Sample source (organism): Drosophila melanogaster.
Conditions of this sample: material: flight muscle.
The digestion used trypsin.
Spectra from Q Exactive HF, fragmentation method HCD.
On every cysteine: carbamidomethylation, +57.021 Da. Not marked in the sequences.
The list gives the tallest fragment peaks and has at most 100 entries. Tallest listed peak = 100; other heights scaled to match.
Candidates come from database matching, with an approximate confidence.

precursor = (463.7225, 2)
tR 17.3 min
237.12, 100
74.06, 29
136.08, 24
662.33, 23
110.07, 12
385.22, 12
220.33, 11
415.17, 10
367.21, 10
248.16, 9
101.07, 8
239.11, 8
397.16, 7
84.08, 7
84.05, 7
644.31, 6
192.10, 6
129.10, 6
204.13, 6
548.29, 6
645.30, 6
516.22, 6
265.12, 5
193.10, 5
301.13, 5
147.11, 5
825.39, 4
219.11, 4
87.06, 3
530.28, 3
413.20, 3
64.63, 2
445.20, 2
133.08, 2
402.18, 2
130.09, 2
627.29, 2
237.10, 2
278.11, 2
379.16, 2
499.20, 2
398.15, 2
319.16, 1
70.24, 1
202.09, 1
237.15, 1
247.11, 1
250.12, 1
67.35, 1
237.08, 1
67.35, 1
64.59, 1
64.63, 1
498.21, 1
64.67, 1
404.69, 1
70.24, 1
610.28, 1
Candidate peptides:
1. TYNYHTK 0.99
Mods: none | Monoisotopic mass: 925.4294 Da | From protein: Flightin (fln, P35554) | Organism: Drosophila melanogaster | Observed mass: 925.430 Da | Residues whose order the peaks leave open: none
Annotation: 147.11 [y1] | 248.16 [y2] | 385.22 [y3] | 548.29 [y4] | 662.33 [y5] | 825.39 [y6] | 413.20 [y6++] | 265.12 [b2] | 379.16 [b3] | 129.10 [y1-H2O] | 130.09 [y1-NH3] | 367.21 [y3-H2O] | 530.28 [y4-H2O] | 644.31 [y5-H2O] | 645.30 [y5-NH3] | 404.69 [y6-NH3++] | 247.11 [b2-H2O] | 74.06 [a1] | 237.12 [a2] | 239.11 [int. HT] | 250.12 [int. YN-CO] | 278.11 [int. YN] | 301.13 [int. YH] | 402.18 [int. YHT] | 415.17 [int. NYH] | 516.22 [int. NYHT] | 84.08 [immonium K-NH3] | 87.06 [immonium N] | 110.07 [immonium H] | 136.08 [immonium Y]